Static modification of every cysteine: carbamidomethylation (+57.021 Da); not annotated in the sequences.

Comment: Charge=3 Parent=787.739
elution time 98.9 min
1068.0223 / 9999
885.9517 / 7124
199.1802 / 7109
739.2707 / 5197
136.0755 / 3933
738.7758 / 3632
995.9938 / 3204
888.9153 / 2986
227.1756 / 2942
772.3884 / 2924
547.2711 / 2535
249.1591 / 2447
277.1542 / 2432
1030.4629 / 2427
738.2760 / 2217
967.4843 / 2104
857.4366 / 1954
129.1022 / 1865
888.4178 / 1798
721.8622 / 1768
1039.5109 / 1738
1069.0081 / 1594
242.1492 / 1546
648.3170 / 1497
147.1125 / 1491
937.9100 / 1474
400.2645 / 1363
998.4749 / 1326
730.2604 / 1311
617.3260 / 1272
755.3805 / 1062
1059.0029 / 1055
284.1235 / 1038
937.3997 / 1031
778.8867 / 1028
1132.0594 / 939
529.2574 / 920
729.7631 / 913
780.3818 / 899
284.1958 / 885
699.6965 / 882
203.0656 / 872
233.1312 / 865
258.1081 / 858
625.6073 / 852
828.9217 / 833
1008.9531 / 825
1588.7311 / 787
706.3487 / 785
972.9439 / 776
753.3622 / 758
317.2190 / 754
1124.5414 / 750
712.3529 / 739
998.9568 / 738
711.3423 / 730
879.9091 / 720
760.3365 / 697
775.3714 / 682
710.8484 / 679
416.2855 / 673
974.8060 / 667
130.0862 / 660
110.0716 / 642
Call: LLGSGYGGLTGGSSRGPPVTPSSEK
P(correct): 0.99
Modifications: none
Chemical formula: C101H165N29O36
Calculated monoisotopic mass: 2360.1972 Da
Intensity explained: 51%
Source protein: CLIP-associating protein 1 (CLASP1, Q7Z460)
Species: Homo sapiens
Observed mass: 2360.195 Da
Annotated peaks: 129.10 -> y(1)-H2O, 130.09 -> y(1)-NH3, 136.08 -> imm(Y), 147.11 -> y(1), 199.18 -> a(2), 227.18 -> b(2), 284.20 -> b(3), 529.26 -> y(5)-H2O, 547.27 -> y(5), 648.32 -> y(6), 712.35 -> y(23)+++, 721.86 -> y(15)++, 772.39 -> y(16)++, 828.92 -> y(17)++, 857.44 -> b(19)++, 885.95 -> y(19)++, 967.48 -> y(20)++, 995.99 -> y(21)++, 1039.51 -> y(22)++, 1059.00 -> y(23)-H2O++, 1068.02 -> y(23)++

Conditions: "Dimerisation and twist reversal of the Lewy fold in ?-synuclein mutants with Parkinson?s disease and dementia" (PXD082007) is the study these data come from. Source species: Homo sapiens. The sample: material: brain; extract: sarkosyl-insoluble fraction; clinical group: Parkinson's disease; method: label-free LC-MS/MS, Q Exactive Plus. Enzyme: trypsin. Which fragmentation method? HCD.